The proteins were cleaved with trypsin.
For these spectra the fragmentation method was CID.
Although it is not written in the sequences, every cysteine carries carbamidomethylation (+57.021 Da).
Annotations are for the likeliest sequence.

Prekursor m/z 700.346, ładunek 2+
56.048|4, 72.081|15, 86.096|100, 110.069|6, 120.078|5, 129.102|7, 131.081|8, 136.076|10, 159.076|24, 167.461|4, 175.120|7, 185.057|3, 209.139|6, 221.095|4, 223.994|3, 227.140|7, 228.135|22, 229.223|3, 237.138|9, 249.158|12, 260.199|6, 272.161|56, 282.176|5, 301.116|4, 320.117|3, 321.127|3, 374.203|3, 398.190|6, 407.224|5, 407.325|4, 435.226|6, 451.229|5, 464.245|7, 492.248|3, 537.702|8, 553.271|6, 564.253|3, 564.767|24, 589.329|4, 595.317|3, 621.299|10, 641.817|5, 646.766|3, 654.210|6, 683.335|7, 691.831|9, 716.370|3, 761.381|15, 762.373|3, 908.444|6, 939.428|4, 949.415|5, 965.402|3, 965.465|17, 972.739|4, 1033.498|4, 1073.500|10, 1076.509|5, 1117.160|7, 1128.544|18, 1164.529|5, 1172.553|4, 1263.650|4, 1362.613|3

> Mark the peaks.
260.199 -> y2 +LK, 589.329 -> y5 +QSN, 761.381 -> y7 +GD, 908.444 -> y8 +F, 965.465 -> y9 +G, 1128.544 -> y10 +Y, 564.767 -> y10++, 159.076 -> b2 +SA, 272.161 -> b3 +I, 435.226 -> b4 +Y, 492.248 -> b5 +G, 939.428 -> b9, 129.102 -> y1-H2O, 621.299 -> b6-H2O, 131.081 -> a2, 691.831 -> parent-NH3++, 228.135 -> int. NL, 301.116 -> int. GDQ, 86.096 -> imm L/I, 120.078 -> imm F, 136.076 -> imm Y

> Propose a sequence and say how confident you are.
{"SAIYGFGDQSNLK": 0.99}